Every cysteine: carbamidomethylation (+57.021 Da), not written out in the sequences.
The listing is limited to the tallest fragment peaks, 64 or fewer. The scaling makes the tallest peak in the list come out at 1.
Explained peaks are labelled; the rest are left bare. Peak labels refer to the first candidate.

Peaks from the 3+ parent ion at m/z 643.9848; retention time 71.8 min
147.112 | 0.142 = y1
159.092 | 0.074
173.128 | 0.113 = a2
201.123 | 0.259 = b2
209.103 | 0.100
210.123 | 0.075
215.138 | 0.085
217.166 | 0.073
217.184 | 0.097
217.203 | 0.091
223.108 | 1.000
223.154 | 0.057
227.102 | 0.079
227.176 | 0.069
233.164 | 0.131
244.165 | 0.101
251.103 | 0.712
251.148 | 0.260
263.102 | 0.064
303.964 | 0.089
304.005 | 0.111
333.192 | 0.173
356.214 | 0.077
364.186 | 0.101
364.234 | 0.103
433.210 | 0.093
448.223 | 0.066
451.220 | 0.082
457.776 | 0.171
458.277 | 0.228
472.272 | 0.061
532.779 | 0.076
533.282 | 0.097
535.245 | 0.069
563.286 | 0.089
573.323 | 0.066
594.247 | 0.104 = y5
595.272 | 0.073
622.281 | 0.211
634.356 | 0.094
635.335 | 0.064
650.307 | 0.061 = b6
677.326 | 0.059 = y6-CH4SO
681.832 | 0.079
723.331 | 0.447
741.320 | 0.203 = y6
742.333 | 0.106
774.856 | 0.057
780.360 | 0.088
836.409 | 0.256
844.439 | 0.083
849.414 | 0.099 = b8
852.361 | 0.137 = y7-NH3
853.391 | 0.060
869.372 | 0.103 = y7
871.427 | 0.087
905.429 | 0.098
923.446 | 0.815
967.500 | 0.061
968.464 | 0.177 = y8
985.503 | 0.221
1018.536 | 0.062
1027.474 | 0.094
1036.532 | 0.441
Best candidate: VTQSAYAQIVQFGM[+15.9949]NEK (confidence 0.90)
Theoretical neutral mass: 1928.9302 Da
Share of listed intensity explained: 15%
Bonds covered: 8 of 16
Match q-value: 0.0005
From protein: Mitochondrial inner membrane m-AAA protease component AFG3L2 (AFG3L2, Q2KJI7)
Position in protein: 654-670
Organism: Bos taurus
Residues whose order the peaks leave open: V1-T2, Q3-Y6, A7-Q8, G13-E16

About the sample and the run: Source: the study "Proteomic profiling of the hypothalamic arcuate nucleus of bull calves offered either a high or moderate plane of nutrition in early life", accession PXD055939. The sample was sourced from Bos taurus. Recorded for this sample: material: hypothalamic arcuate nucleus. Protein digestion was performed with trypsin. The instrument in this experiment was Q Exactive HF; ions were fragmented by HCD.